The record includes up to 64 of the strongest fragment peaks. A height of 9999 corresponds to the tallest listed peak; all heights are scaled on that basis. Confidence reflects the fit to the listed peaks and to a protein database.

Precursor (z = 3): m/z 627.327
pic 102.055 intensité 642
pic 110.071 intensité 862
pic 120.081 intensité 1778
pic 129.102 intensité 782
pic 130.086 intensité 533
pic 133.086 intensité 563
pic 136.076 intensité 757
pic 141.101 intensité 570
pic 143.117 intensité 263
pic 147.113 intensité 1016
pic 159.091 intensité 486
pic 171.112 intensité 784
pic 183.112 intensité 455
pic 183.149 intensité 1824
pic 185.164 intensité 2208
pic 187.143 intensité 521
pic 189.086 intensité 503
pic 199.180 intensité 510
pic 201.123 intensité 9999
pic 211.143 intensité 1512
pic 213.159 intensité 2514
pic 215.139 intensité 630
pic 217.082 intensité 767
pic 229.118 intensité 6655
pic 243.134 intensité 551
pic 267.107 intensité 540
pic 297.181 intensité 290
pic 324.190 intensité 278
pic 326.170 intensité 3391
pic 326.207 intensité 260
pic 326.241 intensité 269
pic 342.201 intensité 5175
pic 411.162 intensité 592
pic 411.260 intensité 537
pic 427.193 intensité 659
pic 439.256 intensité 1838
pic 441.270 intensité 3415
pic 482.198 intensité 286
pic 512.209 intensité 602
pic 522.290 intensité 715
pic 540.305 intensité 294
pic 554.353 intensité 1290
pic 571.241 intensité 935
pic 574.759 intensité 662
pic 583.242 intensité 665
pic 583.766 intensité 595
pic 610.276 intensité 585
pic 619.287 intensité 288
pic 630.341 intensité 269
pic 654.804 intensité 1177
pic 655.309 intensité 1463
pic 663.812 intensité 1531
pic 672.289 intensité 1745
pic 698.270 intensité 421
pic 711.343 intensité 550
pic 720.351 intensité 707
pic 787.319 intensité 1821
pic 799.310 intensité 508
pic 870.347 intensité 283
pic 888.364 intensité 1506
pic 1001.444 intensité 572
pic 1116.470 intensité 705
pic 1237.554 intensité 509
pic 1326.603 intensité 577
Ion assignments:
427.193 → y4
571.241 → y6
672.289 → y7
787.319 → y8
888.364 → y9
1001.444 → y10
1116.470 → y11
1326.603 → y13
663.812 → y13^2
720.351 → y14^2
229.118 → b2
342.201 → b3
441.270 → b4
554.353 → b5
870.347 → y9-H2O
654.804 → y13-H2O^2
711.343 → y14-H2O^2
324.190 → b3-H2O
201.123 → a2
183.149 → int. LP-CO
185.164 → int. LV-CO
187.143 → int. LT-CO
189.086 → int. TD-CO
211.143 → int. LP
213.159 → int. LV
215.139 → int. LT
217.082 → int. TD
267.107 → int. HE
326.170 → int. PLD
326.241 → int. ILV
411.162 → int. GSHE
439.256 → int. LPLD
540.305 → int. PLDLT
102.055 → E immonium
110.071 → H immonium
655.309 → y13-H2O^2+i
Likeliest peptide: DILVLPLDLTDTGSHEAA
How sure: 0.99
Modified residues: none
Calculated monoisotopic mass: 1878.9575 Da
Protein: Dehydrogenase/reductase SDR family member 7 (DHRS7, Q9Y394)
Neutral mass: 1878.959 Da
Stretches of unproven order: D1-I2, P6-L7, G13-S14, H15-A18

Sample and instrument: Sample species: Homo sapiens. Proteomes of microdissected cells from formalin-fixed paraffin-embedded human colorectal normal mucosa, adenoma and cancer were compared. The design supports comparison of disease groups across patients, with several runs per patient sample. Experimental condition: material: colorectal tissue, microdissected cells (FFPE); clinical group: normal mucosa. Fragmentation was done with HCD.